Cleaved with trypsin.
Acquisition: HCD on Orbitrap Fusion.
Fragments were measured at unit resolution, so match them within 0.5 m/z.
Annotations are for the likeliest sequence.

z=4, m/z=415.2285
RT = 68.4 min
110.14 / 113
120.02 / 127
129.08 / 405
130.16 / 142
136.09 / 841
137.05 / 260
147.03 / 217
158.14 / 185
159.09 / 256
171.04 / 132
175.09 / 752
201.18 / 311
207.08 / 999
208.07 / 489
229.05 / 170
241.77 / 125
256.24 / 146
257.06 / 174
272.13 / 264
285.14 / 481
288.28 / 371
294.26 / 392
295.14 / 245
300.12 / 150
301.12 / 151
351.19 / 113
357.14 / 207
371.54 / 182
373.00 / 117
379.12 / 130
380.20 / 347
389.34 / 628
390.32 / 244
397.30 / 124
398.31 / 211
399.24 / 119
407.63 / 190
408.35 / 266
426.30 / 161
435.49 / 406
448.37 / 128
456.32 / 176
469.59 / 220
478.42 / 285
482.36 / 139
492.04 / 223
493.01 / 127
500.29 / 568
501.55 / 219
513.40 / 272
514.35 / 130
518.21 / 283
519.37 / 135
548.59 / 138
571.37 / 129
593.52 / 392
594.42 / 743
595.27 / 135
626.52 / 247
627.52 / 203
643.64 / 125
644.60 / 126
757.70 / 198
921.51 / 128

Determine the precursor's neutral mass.
The calculation (m/z − 1.00728) × 4 returns 1656.885 Da.

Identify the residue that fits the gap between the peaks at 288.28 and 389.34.
The spacing of 101.06 matches threonine (T), whose residue mass is 101.05.

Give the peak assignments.
175.09 = y1; 389.34 = y3; 285.14 = b2; 435.49 = b7++; 288.28 = y2; 380.20 = b3-H2O; 518.21 = y4; 513.40 = b4; 626.52 = b5 or b11-H2O++; 492.04 = b8++; 398.31 = b3; 158.14 = y1-NH3; 120.02 = imm F; 110.14 = imm H

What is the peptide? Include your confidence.
HFLDLKDLSAETLR
How sure: very strong
Could also be: n/a

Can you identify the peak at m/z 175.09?
m/z 175.09 corresponds to y1, i.e. the last residue (R), charge 1+.